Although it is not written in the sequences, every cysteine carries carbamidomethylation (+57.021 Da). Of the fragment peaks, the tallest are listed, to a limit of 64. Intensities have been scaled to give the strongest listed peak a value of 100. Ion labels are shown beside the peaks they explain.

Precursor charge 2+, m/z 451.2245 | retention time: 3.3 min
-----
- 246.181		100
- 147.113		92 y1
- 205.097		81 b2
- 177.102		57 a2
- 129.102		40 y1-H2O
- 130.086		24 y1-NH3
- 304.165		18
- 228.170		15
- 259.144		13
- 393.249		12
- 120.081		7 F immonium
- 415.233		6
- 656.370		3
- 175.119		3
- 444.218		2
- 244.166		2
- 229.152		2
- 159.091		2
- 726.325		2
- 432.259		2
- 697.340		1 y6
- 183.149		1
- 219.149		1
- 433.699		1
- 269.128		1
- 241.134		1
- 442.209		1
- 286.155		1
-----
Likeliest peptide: GFGYKDSK (confidence 0.75); or other (confidence 0.25)
Neutral mass: 900.434 Da

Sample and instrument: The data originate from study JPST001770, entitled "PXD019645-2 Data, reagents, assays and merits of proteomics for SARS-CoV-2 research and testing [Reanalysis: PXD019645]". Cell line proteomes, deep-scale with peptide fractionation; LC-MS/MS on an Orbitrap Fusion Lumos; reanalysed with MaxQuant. The enzyme used for digestion was trypsin. Acquisition instrument: Orbitrap Fusion Lumos.